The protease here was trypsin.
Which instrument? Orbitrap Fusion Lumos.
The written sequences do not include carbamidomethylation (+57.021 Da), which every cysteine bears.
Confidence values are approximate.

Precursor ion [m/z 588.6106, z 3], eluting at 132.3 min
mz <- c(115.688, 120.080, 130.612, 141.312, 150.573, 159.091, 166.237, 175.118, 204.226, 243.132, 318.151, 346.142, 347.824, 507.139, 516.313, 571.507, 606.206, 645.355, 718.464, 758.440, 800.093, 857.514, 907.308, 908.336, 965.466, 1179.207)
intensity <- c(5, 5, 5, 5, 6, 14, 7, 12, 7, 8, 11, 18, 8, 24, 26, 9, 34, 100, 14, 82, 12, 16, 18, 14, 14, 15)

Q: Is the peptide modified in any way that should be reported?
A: Yes. Modification list: oxidation on M1.

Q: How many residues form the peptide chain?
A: Residue count: 14.

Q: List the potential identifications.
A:
  M(ox)DDEVWDVLEEVIR (confidence 99%)

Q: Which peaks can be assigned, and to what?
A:
ion	m/z
imm W	159.091
y1	175.118
internal LE	243.132
b4	507.139
y4	516.313
b5	606.206
y5	645.355
y6	758.440
y7	857.514
b7	907.308

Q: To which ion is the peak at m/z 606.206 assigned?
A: m/z 606.206 is labelled b5, which refers to the first 5 residues (MDDEV), charge 1+.